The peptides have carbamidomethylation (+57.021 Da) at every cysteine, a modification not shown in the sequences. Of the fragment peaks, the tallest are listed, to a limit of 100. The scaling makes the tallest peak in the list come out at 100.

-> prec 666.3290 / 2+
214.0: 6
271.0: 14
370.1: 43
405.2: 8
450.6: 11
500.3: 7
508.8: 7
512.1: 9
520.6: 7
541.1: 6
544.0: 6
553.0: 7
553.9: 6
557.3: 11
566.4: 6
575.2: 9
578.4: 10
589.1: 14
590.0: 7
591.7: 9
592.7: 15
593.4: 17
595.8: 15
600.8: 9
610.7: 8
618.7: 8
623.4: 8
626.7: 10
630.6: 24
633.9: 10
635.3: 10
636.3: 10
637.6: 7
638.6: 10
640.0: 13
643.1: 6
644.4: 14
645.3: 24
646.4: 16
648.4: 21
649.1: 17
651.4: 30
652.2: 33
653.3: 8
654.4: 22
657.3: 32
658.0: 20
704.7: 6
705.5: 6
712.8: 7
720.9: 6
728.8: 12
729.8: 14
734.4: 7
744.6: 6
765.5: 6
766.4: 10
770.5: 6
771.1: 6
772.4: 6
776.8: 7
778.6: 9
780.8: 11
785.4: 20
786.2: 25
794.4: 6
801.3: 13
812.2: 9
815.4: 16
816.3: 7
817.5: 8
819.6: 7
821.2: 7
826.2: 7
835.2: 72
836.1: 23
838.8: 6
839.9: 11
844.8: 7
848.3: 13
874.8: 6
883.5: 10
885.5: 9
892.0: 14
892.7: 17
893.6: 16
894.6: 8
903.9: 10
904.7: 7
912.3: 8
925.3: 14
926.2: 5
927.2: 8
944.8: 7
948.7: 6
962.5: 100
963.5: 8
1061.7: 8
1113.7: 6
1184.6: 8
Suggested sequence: (+43.01)-QVVPVLTDAM(+15.99)AE
Estimated probability: 0.90
Runners-up: -
Chemical formula: C56H94N14O21S | Calculated mass: 1330.6439 Da | Error: -0.3 ppm | Bonds covered: 4 of 11 | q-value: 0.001 | Taxon: Bacillus subtilis | Order not shown by the fragments: Q1-V2, P4-V5, L6-A11
Identified fragments: y7 766.4, y9 962.5, b2 271.0, b3 370.1, b5 566.4, b11 1184.6, precursor-18^2 657.3, y9 iso1 963.5

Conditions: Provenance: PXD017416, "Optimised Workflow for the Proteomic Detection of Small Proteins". The sample is from Bacillus subtilis subsp. subtilis str. 168. Conditions of this sample: strain: 168 trp+; material: cells; extract: Lys-C digest; method: LTQ Orbitrap Elite, CID. Fragmented using CID. MS2 resolution: low (0.5 m/z tolerance).